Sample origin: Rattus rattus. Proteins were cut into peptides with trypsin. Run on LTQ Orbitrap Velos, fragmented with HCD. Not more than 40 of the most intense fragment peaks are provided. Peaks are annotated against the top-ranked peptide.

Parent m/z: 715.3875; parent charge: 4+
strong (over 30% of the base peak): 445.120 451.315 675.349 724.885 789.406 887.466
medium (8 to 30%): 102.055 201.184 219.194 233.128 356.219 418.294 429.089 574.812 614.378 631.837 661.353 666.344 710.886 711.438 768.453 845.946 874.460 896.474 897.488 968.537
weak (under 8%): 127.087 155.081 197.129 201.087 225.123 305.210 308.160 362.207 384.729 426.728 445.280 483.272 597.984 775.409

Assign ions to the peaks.
451.315: y1
614.378: y2
711.438: y3
356.219: y3^2
768.453: y4
384.729: y4^2
897.488: y5
968.537: y6
418.294: b1
574.812: b8^2
631.837: b9^2
675.349: b10^2
724.885: b11^2
789.406: b12^2
845.946: b13^2
896.474: b14^2
666.344: b10-H2O^2
887.466: b14-H2O^2
710.886: p-H2O^4
127.087: internal-GP-CO
155.081: internal-GP
201.087: internal-AE
102.055: imm. E
305.210: whole tag

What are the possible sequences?
(itraq8)-LSISGRDDNSVELTVAEGPYK(itraq8) - 99%